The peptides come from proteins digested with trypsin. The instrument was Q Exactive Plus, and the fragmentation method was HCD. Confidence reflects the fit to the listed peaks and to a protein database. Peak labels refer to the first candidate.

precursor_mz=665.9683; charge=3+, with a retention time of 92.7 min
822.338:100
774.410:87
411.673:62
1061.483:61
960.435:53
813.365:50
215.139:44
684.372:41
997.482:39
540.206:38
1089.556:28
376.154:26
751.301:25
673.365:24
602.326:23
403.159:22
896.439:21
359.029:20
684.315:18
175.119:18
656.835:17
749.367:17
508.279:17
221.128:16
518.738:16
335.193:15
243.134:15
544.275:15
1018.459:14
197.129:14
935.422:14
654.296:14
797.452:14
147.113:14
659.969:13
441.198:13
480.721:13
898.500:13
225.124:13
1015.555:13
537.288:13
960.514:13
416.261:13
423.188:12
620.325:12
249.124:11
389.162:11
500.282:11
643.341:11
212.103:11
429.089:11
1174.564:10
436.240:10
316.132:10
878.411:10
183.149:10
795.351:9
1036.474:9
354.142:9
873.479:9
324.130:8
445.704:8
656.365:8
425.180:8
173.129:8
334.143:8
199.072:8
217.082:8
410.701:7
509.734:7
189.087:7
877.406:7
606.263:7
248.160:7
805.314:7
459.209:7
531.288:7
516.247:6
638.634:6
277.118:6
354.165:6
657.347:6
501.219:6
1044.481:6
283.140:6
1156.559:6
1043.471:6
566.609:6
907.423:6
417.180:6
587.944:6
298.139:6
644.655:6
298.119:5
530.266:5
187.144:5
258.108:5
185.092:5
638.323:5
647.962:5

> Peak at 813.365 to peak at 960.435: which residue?
The match is phenylalanine (F): gap 147.070, residue mass 147.068.

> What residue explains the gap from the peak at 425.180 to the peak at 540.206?
The gap equals 115.026 and corresponds to aspartate (D), which has a residue mass of 115.027.

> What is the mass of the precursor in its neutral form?
It comes to 1994.883 Da, via (m/z − 1.00728) × 3.

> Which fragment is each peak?
- y(1)+, 147.113
- int LT-CO, 187.144
- a(2)+, 189.087
- int LT-H2O, 197.129
- b(2)-H2O+, 199.072
- int PN, 212.103
- int LT, 215.139
- b(2)+, 217.082
- int TF-CO, 221.128
- y(2)+, 248.160
- int TF, 249.124
- int FE, 277.118
- int PNA, 283.140
- int DHA, 324.130
- y(3)+, 335.193
- b(3)+, 354.142
- b(7)++, 376.154
- b(8)-NH3++, 403.159
- b(8)++, 411.673
- b(4)+, 425.180
- y(4)+, 436.240
- b(9)-H2O++, 459.209
- y(8)++, 480.721
- b(10)-H2O++, 509.734
- b(10)++, 518.738
- y(5)+, 537.288
- b(5)+, 540.206
- y(6)-CH4SO+, 620.325
- p-H2O+++, 659.969
- y(7)-CH4SO+, 749.367
- b(7)+, 751.301
- y(7)-H2O+, 795.351
- b(8)-NH3+, 805.314
- y(7)+, 813.365
- b(8)+, 822.338
- y(8)-CH4SO+, 896.439
- a(9)+, 907.423
- b(9)+, 935.422
- y(8)+, 960.435
- y(9)-CH4SO+, 997.482
- b(10)-H2O+, 1018.459
- b(10)+, 1036.474
- y(9)-H2O+, 1043.471
- y(9)-H2O+ M+1, 1044.481
- y(9)+, 1061.483
- y(10)-H2O+, 1156.559
- y(10)+, 1174.564

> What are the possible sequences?
TDHADPNALTFEM[Oxidation]TTSTK
Reliability: 0.99
Likely co-fragmented peptide: EIESVTAADIQR, 2+, precursor 666.34. Ions: y(1)+ 175.119, b(2)+ 243.134, y(3)+ 416.261, y(4)+ 531.288, y(5)+ 602.326, y(6)+ 673.365, y(7)+ 774.410, y(8)+ 873.479, y(9)+ 960.514, y(10)+ 1089.556